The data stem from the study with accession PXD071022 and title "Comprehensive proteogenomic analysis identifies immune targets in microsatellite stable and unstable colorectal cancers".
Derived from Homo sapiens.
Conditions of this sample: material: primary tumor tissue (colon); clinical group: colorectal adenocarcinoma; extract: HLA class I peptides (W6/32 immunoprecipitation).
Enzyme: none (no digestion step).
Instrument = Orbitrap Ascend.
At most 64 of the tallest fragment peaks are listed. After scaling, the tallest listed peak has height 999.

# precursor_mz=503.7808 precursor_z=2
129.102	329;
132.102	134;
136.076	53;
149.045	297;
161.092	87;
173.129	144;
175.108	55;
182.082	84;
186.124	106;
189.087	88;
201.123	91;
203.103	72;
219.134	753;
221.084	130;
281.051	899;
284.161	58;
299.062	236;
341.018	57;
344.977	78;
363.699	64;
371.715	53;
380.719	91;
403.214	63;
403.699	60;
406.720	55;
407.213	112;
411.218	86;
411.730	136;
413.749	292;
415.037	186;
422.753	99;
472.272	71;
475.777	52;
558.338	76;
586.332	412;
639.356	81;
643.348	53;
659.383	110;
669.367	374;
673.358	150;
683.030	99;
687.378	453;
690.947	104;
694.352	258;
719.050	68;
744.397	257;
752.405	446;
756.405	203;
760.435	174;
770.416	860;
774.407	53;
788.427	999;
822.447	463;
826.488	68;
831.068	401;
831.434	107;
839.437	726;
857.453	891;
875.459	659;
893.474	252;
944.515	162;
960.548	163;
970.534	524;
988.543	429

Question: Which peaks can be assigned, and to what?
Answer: 132.102 y1, 219.134 y2, 586.332 b5, 687.378 b6, 788.427 b7, 875.459 b8, 201.123 y2-H2O, 669.367 b6-H2O, 770.416 b7-H2O, 857.453 b8-H2O, 558.338 a5, 659.383 a6, 760.435 a7

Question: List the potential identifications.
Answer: RKATETTSL (0.99)

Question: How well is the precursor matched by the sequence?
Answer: The theoretical value, m/z 503.7800, yields a relative error of +1.6 ppm.

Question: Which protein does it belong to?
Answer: Centrosomal protein of 192 kDa (CEP192, Q8TEP8), residues 1115 to 1123.

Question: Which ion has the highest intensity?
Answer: At m/z 788.427: b7, corresponding to the first 7 residues (RKATETT), charge 1+.

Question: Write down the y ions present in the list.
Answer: y1 and y2.